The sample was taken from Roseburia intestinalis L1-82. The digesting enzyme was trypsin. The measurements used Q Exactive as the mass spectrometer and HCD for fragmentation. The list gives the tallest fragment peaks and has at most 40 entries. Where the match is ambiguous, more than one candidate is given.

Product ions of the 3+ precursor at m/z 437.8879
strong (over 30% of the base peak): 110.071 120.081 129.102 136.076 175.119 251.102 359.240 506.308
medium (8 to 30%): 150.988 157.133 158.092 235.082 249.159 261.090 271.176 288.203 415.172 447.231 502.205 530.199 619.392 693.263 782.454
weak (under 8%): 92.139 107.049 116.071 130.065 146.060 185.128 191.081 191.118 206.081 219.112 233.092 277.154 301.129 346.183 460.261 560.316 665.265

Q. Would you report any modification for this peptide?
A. Nope.

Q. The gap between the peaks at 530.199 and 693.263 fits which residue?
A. Gap: 163.064 | Match: tyrosine (Y) | Residue mass: 163.063

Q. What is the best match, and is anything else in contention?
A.
  DYNHYLFALR (confidence 0.99)

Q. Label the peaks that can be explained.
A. 175.119 y1 | 288.203 y2 | 359.240 y3 | 506.308 y4 | 619.392 y5 | 782.454 y6 | 460.261 y7^2+ | 530.199 b4 | 693.263 b5 | 158.092 y1-NH3 | 271.176 y2-NH3 | 261.090 b2-H2O | 251.102 a2 | 502.205 a4 | 665.265 a5 | 157.133 internal AL-CO | 185.128 internal AL | 191.118 internal FA-CO | 219.112 internal FA | 249.159 internal YL-CO | 277.154 internal YL | 301.129 internal HY | 415.172 internal YNH | 110.071 imm H | 120.081 imm F | 136.076 imm Y

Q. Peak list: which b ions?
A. b4 and b5.

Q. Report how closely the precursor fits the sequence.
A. The m/z calculates to 437.8875, so the error is +0.8 ppm.